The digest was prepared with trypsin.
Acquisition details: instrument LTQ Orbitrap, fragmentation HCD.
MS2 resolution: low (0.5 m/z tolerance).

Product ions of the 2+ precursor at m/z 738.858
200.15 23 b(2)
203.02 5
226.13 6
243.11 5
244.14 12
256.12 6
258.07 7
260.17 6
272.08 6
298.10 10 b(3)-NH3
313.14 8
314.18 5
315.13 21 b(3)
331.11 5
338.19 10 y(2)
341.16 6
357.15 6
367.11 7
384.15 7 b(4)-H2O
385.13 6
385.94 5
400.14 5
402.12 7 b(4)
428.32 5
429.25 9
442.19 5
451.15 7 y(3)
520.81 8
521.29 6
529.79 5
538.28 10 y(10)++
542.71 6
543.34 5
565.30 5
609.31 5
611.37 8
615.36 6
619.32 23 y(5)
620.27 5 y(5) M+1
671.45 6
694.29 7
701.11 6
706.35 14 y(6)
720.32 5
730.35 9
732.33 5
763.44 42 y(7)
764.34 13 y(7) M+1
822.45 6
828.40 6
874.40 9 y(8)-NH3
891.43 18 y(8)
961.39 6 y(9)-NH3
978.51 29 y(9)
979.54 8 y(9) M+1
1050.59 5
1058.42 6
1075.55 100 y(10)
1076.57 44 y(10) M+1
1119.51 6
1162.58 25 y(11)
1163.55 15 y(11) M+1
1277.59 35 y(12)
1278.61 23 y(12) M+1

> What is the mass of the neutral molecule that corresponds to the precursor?
Multiplying (m/z − 1.00728) by 2 gives a neutral mass of 1475.701 Da.

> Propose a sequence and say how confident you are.
1. AQDSPSQGSPALYR, confident, 99%

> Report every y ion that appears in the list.
y2, y3, y5, y6, y7, y8, y9, y10, y11 and y12.